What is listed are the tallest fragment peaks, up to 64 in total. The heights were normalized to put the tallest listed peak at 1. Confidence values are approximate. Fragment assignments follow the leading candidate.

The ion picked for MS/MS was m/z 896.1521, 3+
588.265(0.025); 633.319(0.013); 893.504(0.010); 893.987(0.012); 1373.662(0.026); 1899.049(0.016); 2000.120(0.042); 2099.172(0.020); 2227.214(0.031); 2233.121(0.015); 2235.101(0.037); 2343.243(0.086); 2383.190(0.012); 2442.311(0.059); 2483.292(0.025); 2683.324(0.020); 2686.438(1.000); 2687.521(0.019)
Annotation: 633.319 [y6], 893.504 [y17++], 1899.049 [y18 +I], 2000.120 [y19 +T], 2099.172 [y20 +V], 2343.243 [y22 +DE], 2442.311 [y23 +V], 588.265 [b5], 2483.292 [b23], 2686.438 [precursor]
Rank 1: PFVDEVTISDIANVNKVLVNDISGK (strong)
PTMs: none; Explained intensity: 88%; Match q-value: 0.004; Observed mass: 2685.434 Da; Stretches of unproven order: P1-F2, D4-E5, S9-V19, N20-S23, G24-K25

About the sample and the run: Sampled organism(s): Chryseobacterium nematophagum. Conditions of this sample: material: culture supernatant (secreted proteins); genotype: wild type; time: overnight culture; extract: TCA precipitation. Protease: trypsin. Which instrument? timsTOF HT.